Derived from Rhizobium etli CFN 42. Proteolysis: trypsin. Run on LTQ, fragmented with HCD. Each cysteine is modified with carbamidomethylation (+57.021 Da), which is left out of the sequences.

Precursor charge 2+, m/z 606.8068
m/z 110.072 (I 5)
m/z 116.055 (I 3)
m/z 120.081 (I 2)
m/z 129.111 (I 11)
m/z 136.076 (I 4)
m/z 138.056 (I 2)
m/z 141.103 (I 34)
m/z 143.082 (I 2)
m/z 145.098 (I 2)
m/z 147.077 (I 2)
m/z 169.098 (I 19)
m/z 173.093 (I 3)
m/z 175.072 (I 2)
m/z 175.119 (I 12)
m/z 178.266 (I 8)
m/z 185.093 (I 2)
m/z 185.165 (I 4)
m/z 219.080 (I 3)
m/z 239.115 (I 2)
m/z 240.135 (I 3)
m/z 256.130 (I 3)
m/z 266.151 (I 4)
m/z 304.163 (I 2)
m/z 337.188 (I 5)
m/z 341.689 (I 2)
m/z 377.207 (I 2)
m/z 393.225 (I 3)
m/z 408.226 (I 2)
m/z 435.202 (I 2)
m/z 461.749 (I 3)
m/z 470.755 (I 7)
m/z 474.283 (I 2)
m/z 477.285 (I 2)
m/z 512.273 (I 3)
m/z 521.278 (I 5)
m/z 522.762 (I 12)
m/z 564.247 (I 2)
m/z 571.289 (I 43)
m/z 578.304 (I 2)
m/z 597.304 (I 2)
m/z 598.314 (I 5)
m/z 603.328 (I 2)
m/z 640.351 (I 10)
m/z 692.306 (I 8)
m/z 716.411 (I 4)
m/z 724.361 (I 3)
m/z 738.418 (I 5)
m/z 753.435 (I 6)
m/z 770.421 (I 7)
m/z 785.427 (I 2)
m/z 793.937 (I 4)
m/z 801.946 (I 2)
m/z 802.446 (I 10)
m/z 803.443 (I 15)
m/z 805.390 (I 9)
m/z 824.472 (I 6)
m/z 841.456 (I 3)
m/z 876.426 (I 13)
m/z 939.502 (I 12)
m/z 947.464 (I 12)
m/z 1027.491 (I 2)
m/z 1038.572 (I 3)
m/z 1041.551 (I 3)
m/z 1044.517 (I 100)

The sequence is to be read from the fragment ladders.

A precursor at m/z 606.8068 with charge 2+ means a neutral mass of 1211.599 Da.

y series | from C-terminus | start H2O + H+ (19.018):
y1 175.119: +156.101 = R
y2 304.163: +129.044 = E
y3 435.202: +131.039 = M
y4 564.247: +129.045 = E
y5 692.306: +128.059 = Q
y6 805.390: +113.084 = L/I
y7 876.426: +71.036 = A
y8 947.464: +71.038 = A
y9 1044.517: +97.053 = P
Delta mass, final y ion to intact peptide (MH+): 168.09 = a gap (could be A + P, in either order)

Start at 1.007 (a proton) and follow the b series from the N-terminus:
b2 169.098: +168.091 = a gap (could be A + P, in either order)
b3 266.151: +97.053 = P
b4 337.188: +71.037 = A
b5 408.226: +71.038 = A

These singly charged ions give only part of the sequence: {168.091}PAALQEMER. Each L may be isoleucine.

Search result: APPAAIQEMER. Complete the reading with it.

The gap of 168.091 is AP, calculated 168.090.
Total: 1211.597 Da calculated, 1211.599 Da from the precursor.

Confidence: 0.99
Peak assignments:
a2 141.103
internal-AA 143.082
b2 169.098
y1 175.119
internal-PAA 240.135
b3 266.151
y2 304.163
b4 337.188
b5 408.226
y3 435.202
y9²⁺ 522.762
y4 564.247
y10²⁺ 571.289
y5 692.306
y6 805.390
y7 876.426
y8 947.464
y9-NH3 1027.491
y9 1044.517